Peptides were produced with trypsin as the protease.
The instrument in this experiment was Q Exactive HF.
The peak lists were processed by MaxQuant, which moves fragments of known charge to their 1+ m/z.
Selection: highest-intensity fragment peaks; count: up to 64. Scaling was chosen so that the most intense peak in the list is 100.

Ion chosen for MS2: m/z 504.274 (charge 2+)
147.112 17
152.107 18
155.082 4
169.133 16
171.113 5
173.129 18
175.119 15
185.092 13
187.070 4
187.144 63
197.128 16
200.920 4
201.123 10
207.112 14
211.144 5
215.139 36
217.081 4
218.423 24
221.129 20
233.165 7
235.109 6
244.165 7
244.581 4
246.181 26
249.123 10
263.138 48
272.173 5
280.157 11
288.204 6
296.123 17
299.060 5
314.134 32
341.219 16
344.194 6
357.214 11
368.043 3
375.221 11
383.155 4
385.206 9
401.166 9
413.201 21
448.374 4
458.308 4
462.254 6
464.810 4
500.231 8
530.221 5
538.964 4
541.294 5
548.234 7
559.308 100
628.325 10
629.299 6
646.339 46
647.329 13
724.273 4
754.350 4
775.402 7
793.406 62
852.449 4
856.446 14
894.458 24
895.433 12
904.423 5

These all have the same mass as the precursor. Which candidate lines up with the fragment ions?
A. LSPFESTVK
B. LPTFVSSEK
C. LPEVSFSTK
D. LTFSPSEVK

Pick D, LTFSPSEVK. b and y ions that find a matching peak: 4 for A, 3 for B, 3 for C and 10 for D.

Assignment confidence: very high
Peak assignments:
y1 +K: 147.11
y2 +V: 246.18
y3 +E: 375.22
y4 +S: 462.25
y5 +P: 559.31
y5^2: 280.16
y6 +S: 646.34
y7 +F: 793.41
y8 +T: 894.46
b2 +LT: 215.14
y3-18: 357.21
y5-18: 541.29
y6-18: 628.33
y7-18: 775.40
b2-18: 197.13
b3-18: 344.19
a2: 187.14
internal-SP: 185.09
internal-FS-28: 207.11
internal-SE: 217.08
internal-TF-28: 221.13
internal-FS: 235.11
internal-TF: 249.12
internal-PSE-18: 296.12
internal-PSE: 314.13
internal-SPSE: 401.17
internal-PSEV: 413.20